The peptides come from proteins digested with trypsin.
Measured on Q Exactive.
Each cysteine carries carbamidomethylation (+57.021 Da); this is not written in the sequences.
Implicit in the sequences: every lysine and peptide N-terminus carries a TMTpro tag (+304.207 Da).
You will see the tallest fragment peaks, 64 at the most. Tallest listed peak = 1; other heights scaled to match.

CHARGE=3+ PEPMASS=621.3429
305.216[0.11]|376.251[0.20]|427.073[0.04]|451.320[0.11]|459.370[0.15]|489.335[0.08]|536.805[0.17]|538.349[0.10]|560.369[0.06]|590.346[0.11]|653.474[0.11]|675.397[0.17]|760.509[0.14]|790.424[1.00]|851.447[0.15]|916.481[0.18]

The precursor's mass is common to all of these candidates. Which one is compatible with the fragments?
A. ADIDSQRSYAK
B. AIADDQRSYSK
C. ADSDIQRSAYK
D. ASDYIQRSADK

Candidate B. The number of matched b and y ions is 2 for A, 8 for B, 2 for C and 2 for D.

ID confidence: 90%
Marked peaks:
- 376.251: b1
- 451.320: y1
- 489.335: b2
- 536.805: y6^2
- 538.349: y2
- 560.369: b3
- 675.397: b4
- 790.424: b5